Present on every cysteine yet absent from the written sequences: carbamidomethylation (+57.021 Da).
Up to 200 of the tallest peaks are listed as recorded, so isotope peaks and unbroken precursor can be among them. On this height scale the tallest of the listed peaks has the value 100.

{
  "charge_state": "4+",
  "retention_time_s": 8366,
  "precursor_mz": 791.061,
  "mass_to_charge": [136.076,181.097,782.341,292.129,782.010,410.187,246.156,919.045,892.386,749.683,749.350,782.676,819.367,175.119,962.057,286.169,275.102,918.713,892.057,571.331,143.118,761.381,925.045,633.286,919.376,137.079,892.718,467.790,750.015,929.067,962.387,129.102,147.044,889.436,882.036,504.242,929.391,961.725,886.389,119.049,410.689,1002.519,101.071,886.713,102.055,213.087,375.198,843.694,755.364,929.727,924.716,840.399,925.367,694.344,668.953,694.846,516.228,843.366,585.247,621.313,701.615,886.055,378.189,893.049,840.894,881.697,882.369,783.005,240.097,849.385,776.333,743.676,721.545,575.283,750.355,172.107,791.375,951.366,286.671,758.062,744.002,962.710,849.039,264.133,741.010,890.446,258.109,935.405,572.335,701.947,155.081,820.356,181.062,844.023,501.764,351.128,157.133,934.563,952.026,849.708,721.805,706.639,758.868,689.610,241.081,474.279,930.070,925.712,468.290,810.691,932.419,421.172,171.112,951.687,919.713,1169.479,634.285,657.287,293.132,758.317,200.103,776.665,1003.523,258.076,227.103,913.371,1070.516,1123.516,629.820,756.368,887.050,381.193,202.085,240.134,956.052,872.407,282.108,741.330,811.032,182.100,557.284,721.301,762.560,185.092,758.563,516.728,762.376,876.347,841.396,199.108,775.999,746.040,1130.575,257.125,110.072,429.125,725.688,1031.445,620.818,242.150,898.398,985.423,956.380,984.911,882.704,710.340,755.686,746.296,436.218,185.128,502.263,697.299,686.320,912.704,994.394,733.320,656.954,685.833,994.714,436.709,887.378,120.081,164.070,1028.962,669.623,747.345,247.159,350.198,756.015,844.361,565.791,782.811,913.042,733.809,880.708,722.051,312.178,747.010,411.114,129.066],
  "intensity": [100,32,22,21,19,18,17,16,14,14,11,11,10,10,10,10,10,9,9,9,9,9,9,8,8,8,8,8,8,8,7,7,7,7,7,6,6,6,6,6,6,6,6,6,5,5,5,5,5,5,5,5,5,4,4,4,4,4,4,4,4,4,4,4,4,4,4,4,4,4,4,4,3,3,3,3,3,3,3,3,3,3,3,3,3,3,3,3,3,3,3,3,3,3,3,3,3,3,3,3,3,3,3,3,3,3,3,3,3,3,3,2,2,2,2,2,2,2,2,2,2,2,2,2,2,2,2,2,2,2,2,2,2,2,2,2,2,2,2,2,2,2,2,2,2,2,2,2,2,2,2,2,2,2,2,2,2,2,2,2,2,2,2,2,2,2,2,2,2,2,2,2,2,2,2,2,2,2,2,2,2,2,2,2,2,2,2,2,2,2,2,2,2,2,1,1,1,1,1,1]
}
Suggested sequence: YQEDS(ph)DPERS(ph)DYEEQQLQKEEEAR
Reliability: 99%
Modified residues: phosphorylation on S5 and phosphorylation on S10; Explained intensity: 40%; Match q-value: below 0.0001; Observed mass: 3160.215 Da
Ions assigned: 136.076 -> Imm-Y | 782.341 -> y(18)³⁺+i | 292.129 -> b(2) | 782.010 -> y(18)³⁺ | 246.156 -> y(2) | 782.676 -> y(18)³⁺+2i | 175.119 -> y(1) | 275.102 -> b(2)-NH3 | 761.381 -> y(6) | 633.286 -> y(5) | 137.079 -> Imm-Y+i | 889.436 -> y(7) | 504.242 -> y(4) | 1002.519 -> y(8) | 101.071 -> Imm-Q | 102.055 -> Imm-E | 213.087 -> int(DP) | 375.198 -> y(3) | 840.399 -> y(13)²⁺ | 694.344 -> y(11)²⁺ | 694.846 -> y(11)²⁺+i | 516.228 -> int(KEEE) | 621.313 -> y(10)-NH3²⁺ | 840.894 -> y(13)²⁺+i | 783.005 -> y(18)³⁺+3i | 240.097 -> int(QE-H2O) | 264.133 -> a(2) | 890.446 -> y(7)+i | 258.109 -> int(QE) | 820.356 -> y(19)³⁺ | 501.764 -> y(8)²⁺ | 706.639 -> y(16)³⁺ | 758.868 -> y(12)²⁺ | 932.419 -> y(15)-H3PO4²⁺ | 421.172 -> b(3) | 634.285 -> y(5)+i | 293.132 -> b(2)+i | 1003.523 -> y(8)+i | 227.103 -> int(PE) | 1123.516 -> y(18)-H3PO4²⁺ | 629.820 -> y(10)²⁺ | 381.193 -> y(6)²⁺ | 872.407 -> y(7)-NH3 | 557.284 -> y(9)-NH3²⁺ | 185.092 -> int(DP-CO) | 841.396 -> y(13)²⁺+2i | 199.108 -> int(PE-CO) | 1130.575 -> y(9) | 257.125 -> int(QQ) | 620.818 -> y(10)-H2O²⁺ | 242.150 -> int(QL) | 436.218 -> y(7)-H2O²⁺ | 502.263 -> y(8)²⁺+i | 685.833 -> y(11)-NH3²⁺ | 436.709 -> y(7)-NH3²⁺ | 247.159 -> y(2)+i | 565.791 -> y(9)²⁺

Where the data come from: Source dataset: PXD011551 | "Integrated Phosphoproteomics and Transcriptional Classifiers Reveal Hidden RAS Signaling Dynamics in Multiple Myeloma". Sample: Homo sapiens. Sample details: health: multiple myeloma; strain: MM.1S; extract: phosphopeptide enrichment (Fe3+-IMAC). Protease: trypsin. Which instrument and fragmentation? Q Exactive Plus and HCD.